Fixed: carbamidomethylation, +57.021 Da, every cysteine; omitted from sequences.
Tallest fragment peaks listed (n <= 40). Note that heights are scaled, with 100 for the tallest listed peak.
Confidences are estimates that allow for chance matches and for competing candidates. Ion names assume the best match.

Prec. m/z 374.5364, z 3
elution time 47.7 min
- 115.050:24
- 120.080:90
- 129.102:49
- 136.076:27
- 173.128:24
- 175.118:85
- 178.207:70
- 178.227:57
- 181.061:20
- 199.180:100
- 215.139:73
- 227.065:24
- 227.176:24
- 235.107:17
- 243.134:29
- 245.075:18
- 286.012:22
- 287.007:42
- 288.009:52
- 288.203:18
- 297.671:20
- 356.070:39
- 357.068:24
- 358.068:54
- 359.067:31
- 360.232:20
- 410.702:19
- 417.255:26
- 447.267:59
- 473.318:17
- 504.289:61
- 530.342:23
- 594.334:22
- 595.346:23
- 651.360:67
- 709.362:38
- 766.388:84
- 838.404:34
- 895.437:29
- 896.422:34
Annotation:
175.118  y1 +R
417.255  y2 +K(+114.04)
504.289  y3 +S
651.360  y4 +F
766.388  y5 +D
895.437  y6 +E
227.176  b2 +IL
199.180  a2
120.080  Imm-F
Leading candidate: ILEDFSK(+114.04)R
Match confidence: 0.99
Mods: a diglycine remnant of ubiquitin on K7 | Intensity explained: 36% | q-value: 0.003 | Source protein: Superkiller complex protein 2 (SKIC2, Q15477) | Taxon: Homo sapiens | Stretches of unproven order: none

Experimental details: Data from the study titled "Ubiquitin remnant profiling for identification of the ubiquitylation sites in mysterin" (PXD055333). The sample derives from Homo sapiens. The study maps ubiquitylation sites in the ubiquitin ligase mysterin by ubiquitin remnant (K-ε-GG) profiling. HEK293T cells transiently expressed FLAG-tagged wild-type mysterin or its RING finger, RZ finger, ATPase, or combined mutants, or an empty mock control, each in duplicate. Experimental condition: strain: HEK293T; material: cells; genotype: mysterin RING finger mutant (H4014N) overexpression; extract: K-ε-GG ubiquitin remnant peptide enrichment. Cleaved with trypsin. Fragmentation was carried out by HCD, with Orbitrap Fusion Lumos as the instrument.